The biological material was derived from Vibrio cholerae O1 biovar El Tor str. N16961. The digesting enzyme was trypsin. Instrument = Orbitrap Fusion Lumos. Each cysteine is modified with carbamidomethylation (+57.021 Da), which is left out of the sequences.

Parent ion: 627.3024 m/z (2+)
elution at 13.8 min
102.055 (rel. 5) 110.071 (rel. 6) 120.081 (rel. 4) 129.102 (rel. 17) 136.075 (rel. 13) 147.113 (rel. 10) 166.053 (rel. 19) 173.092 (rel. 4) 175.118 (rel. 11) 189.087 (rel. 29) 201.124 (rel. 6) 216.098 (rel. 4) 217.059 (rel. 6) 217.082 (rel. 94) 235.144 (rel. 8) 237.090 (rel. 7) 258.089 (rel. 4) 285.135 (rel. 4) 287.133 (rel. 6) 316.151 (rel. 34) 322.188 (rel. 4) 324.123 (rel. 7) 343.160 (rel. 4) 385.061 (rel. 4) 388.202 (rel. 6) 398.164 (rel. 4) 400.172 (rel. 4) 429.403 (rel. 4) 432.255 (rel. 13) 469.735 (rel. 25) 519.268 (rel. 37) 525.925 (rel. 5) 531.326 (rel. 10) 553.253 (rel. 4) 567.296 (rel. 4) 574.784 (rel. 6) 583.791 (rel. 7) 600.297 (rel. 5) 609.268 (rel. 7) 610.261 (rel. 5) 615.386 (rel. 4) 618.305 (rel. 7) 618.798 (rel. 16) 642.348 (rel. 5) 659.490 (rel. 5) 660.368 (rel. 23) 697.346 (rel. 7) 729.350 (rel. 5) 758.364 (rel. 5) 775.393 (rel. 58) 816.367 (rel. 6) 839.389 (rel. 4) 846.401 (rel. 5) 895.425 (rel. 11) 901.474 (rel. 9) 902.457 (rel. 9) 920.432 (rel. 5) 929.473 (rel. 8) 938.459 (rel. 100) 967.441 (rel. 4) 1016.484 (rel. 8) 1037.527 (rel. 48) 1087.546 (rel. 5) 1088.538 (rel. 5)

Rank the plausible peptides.
#1 SEVYDEVKER - 99%

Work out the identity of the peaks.
102.055	imm(E)
136.075	imm(Y)
175.118	y1
189.087	a2
217.082	b2
287.133	y2-NH3
316.151	b3
388.202	y6²⁺
432.255	y3
469.735	y7²⁺
519.268	y8²⁺
531.326	y4
574.784	y9-H2O²⁺
583.791	y9²⁺
618.305	parent-H2O²⁺
618.798	parent-NH3²⁺
660.368	y5
758.364	y6-NH3
775.393	y6
938.459	y7
1037.527	y8